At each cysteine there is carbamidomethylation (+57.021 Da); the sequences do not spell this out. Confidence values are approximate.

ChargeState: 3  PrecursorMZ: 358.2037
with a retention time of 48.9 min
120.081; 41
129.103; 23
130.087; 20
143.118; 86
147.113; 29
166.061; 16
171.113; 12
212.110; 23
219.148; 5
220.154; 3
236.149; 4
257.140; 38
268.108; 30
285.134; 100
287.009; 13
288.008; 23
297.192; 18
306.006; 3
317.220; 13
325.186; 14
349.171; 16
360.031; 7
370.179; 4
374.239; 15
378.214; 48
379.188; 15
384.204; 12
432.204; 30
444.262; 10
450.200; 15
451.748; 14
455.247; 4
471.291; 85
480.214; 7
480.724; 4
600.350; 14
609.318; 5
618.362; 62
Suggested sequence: AVFHFPGGLK (confidence 0.99)
Chemical formula: C53H77N13O11
Error: +2.5 ppm
Intensity explained: 74%
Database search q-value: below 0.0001
Organism: Brucella abortus
Observed mass: 1071.589 Da
Fragment assignments: 120.081 [immonium F]; 129.103 [y1-H2O]; 130.087 [y1-NH3]; 143.118 [a2]; 147.113 [y1]; 171.113 [b2]; 236.149 [y5 2+]; 257.140 [int FH-CO]; 285.134 [int FH]; 317.220 [y3]; 325.186 [int PGGL]; 374.239 [y4]; 378.214 [y7 2+]; 384.204 [int VFH]; 432.204 [int FHF]; 451.748 [y8 2+]; 455.247 [b4]; 471.291 [y5]; 618.362 [y6]

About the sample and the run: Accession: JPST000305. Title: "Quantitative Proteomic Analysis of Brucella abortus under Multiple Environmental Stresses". Sample from Brucella abortus. Experimental condition: strain: 104-M; material: cells. Digestion was done with trypsin. Recorded on Q Exactive.